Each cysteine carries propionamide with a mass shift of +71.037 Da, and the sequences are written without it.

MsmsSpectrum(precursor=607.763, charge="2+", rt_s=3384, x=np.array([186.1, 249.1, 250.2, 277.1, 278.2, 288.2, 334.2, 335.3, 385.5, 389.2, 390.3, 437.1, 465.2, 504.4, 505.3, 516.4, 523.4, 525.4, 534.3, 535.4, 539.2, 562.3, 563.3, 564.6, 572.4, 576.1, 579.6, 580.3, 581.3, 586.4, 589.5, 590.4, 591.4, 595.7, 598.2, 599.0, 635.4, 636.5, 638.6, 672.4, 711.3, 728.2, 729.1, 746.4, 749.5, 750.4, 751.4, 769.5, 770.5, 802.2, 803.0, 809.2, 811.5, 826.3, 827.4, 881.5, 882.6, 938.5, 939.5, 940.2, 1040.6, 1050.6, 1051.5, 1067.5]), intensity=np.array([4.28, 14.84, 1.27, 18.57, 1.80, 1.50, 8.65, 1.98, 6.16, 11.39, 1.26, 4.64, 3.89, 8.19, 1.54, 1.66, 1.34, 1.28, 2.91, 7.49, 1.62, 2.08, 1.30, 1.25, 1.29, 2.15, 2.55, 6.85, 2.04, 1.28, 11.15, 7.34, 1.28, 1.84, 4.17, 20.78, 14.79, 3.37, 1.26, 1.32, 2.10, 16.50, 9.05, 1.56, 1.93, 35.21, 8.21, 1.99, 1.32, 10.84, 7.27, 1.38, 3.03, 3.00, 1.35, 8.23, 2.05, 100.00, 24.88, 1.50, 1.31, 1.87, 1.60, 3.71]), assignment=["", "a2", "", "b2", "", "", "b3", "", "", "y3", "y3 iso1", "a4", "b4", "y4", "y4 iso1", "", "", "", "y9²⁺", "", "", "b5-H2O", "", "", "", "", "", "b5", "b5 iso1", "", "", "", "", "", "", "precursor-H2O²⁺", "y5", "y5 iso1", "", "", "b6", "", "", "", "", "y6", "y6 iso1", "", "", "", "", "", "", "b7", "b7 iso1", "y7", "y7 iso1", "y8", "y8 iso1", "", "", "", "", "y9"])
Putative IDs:
- FEGMDMDTLR, 99%
Mods: none; Intensity explained: 71%; Bonds covered: 7 of 9; From protein: Alanine--tRNA ligase (alaS, Q18BE7); Location: 780-789; Observed mass: 1213.511 Da; Residues whose order the peaks leave open: T8-R10

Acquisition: Biological source: Clostridioides difficile 630. The study establishes 15N metabolic labeling for relative protein quantification in Clostridioides difficile 630Δerm. Cytosolic proteomes of cells grown in complex medium (BHI) and two minimal media (CDMM, CDCM), harvested in late exponential and early stationary phase in biological triplicates, were spiked with a 15N-labelled heavy standard and compared with label-free quantification (NSAF, LFQ). Cytosolic protein from sonicated cells, 14N sample mixed 1:1 with 15N heavy standard, SDS-PAGE with 10 gel slices, in-gel trypsin digestion, iRT peptides; nanoLC C18 80 min gradient, LTQ Orbitrap Velos Pro, top-20 DDA. Digestion enzyme: trypsin. Spectra from LTQ Orbitrap Velos, fragmentation method CID. Fragment tolerance: 0.5 m/z.